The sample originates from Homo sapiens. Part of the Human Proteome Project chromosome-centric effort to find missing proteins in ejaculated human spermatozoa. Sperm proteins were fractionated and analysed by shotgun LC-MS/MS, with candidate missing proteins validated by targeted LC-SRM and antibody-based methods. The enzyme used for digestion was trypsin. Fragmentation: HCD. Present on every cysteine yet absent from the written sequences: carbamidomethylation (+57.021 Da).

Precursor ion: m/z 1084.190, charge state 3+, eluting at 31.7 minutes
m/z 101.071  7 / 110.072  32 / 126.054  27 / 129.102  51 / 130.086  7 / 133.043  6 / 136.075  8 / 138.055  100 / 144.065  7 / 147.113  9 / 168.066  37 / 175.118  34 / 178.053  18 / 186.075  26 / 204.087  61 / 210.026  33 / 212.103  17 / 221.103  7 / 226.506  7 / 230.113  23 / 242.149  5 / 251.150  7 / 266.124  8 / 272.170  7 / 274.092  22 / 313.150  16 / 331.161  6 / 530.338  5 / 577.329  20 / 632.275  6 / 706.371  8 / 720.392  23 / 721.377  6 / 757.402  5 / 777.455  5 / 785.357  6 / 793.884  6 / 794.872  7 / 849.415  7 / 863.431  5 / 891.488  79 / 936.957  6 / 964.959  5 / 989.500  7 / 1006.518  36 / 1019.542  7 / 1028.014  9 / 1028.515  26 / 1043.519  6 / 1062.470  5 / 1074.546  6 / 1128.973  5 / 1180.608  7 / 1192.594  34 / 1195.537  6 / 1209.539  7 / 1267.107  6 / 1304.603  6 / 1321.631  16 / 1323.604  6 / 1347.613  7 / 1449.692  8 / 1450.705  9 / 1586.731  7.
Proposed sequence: KTQTVCNFTDGALVQHQEWDGKESTITR selected as M+1 [fairly confident, 85%]; or KTQTVCNFTDGALVQ[+0.9840]HQEWDGKESTITR [doubtful, 5%]
Deamidation and a 13C precursor both add about 1 Da.
Theoretical neutral mass: 3248.5520 Da | Residues whose order the peaks leave open: K1-D10, G11-A12, L13-Q15, G21-K22, S24-T27
Ion assignments, taking the likeliest candidate: 175.118 y1; 577.329 y5; 706.371 y6; 891.488 y8; 1006.518 y9; 1192.594 y10; 1321.631 y11; 1449.692 y12; 793.884 y13 2+; 1028.014 y18 2+; 1195.537 b10; 1323.604 b12; 964.959 b17 2+; 1304.603 y11-NH3; 785.357 y13-NH3 2+; 242.149 internal GAL; 313.150 internal TQT-H2O; 331.161 internal TQT; 101.071 imm(Q); 110.072 imm(H); 133.043 imm(C(cam)); 1028.515 y18 2+ iso1; 1450.705 y12 iso1